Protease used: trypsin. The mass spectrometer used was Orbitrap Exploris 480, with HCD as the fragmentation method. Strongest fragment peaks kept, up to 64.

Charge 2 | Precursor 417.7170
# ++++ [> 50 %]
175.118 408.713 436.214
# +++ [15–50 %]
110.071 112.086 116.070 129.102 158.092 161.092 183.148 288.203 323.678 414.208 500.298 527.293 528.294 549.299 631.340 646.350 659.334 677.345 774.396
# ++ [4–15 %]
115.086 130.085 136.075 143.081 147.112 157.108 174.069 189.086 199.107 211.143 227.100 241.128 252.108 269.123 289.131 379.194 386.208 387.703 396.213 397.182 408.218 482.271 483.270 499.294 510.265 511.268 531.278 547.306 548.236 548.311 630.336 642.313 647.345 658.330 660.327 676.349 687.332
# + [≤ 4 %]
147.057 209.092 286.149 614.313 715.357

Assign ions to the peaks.
112.086 = immonium R-17; 157.108 = y(1)-18; 158.092 = y(1)-17; 161.092 = a(2); 175.118 = y(1); 183.148 = int PI-28; 189.086 = b(2); 199.107 = int TP; 211.143 = int PI; 323.678 = y(6)(2+); 408.713 = prec-18(2+); 436.214 = y(4); 549.299 = y(5); 642.313 = b(7)-18; 646.350 = y(6)

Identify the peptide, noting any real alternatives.
STPISSSR (0.95)

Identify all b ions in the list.
b2.

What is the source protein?
5'-3' exoribonuclease 1 (XRN1, Q8IZH2), residues 1682 to 1689.

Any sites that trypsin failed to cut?
No site was missed.

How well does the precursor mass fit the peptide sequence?
Theoretical m/z = 417.7194, thus error = -5.8 ppm.